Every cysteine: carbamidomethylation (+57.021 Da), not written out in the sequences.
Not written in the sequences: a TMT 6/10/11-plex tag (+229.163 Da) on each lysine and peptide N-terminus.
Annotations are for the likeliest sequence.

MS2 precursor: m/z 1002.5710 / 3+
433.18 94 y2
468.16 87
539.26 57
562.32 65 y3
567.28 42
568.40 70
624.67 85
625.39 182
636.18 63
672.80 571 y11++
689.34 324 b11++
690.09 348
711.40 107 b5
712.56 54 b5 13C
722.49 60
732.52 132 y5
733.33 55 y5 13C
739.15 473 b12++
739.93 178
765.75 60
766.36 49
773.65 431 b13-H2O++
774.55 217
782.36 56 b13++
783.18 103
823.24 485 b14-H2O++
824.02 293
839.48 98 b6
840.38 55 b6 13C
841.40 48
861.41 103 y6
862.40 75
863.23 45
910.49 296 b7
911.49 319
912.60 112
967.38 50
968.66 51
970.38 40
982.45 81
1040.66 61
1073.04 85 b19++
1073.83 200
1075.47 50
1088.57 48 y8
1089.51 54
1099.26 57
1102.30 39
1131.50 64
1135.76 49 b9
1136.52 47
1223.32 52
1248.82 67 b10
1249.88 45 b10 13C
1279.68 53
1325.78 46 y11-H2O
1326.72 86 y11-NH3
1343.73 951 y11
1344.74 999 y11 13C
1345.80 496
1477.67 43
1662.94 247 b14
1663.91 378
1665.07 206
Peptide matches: {"PGLTIQAPQLEVSVPSANIEGLEGK": "confident"}
Modifications: only the fixed ones
Formula: C128[13C]8H227N31[15N]2O42
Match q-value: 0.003
Organism: Homo sapiens
Precursor neutral mass: 3004.691 Da

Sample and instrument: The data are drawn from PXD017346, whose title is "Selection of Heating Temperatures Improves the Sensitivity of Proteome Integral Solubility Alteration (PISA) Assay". Sample: Homo sapiens. Recorded for this sample: material: cell line lysate. The protease used was trypsin. MS2 spectra: CID, acquired on Orbitrap Fusion. Expect fragment mass errors of up to 0.5 m/z.